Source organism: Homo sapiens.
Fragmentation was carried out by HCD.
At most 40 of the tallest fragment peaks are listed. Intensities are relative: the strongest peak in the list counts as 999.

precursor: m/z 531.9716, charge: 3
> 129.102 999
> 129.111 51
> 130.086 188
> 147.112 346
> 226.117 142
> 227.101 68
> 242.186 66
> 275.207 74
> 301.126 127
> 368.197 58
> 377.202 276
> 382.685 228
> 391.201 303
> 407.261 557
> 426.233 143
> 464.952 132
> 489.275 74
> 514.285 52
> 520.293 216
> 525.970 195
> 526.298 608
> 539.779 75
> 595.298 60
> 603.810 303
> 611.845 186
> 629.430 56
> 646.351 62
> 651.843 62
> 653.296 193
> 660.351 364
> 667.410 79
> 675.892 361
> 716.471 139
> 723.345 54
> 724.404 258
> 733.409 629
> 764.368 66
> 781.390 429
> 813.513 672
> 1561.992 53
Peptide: KDKGQSHPSLQLKK - 0.99
Modifications: none
Formula: C69H120N22O21
Error: -4.3 ppm
Intensity explained: 86%
Cleavages seen: 10 of 13
Species: Homo sapiens
Annotated peaks:
129.10 → y(1)-H2O
130.09 → y(1)-NH3
147.11 → y(1)
226.12 → b(2)-H2O
227.10 → b(2)-NH3
242.19 → int(LK)
275.21 → y(2)
382.69 → b(7)-NH3²⁺
391.20 → b(7)²⁺
407.26 → y(7)²⁺
426.23 → int(PSLQ)
489.28 → y(13)³⁺
525.97 → p-H2O³⁺
526.30 → p-NH3³⁺
539.78 → b(10)²⁺
595.30 → b(11)-NH3²⁺
603.81 → b(11)²⁺
611.85 → y(11)²⁺
629.43 → y(5)
651.84 → b(12)-NH3²⁺
660.35 → b(12)²⁺
667.41 → int(PSLQLK)
675.89 → y(12)²⁺
716.47 → y(6)
724.40 → b(13)²⁺
733.41 → y(13)²⁺
764.37 → b(7)-NH3
781.39 → b(7)
813.51 → y(7)